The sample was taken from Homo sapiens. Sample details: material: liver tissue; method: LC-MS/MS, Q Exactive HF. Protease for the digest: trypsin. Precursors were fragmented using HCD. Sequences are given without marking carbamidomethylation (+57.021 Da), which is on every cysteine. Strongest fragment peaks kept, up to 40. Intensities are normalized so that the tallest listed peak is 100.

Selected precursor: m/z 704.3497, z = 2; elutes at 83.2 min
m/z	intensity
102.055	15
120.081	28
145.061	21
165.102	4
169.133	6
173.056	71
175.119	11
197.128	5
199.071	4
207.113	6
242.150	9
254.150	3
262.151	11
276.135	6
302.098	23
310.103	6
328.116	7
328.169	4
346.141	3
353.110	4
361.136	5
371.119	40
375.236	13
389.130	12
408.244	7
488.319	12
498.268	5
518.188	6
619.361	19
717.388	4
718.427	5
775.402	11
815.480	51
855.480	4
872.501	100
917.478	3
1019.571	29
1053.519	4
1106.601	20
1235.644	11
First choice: [+43.0058]-EESFGPVMIISR, 99%
Theoretical neutral mass: 1406.6864 Da; Intensity explained: 87%; Bond coverage: 11 of 11; Source protein: Cytosolic 10-formyltetrahydrofolate dehydrogenase (ALDH1L1, O75891); Position in protein: 803-814; Taxon: Homo sapiens; Measured neutral mass: 1406.685 Da; Stretches of unproven order: none
Explained peaks:
- y1+, 175.119
- y2+, 262.151
- y3+, 375.236
- y4+, 488.319
- y5+, 619.361
- y6+, 718.427
- y7+, 815.480
- y7++, 408.244
- y8+, 872.501
- y9+, 1019.571
- y10+, 1106.601
- y11+, 1235.644
- b1+, 173.056
- b2+, 302.098
- b3+, 389.130
- y8-NH3+, 855.480
- b3-H2O+, 371.119
- b4-H2O+, 518.188
- a1+, 145.061
- a3+, 361.136
- int(PV-CO), 169.133
- int(PV), 197.128
- int(GPV), 254.150
- int(PVM), 328.169
- immonium E, 102.055
- immonium F, 120.081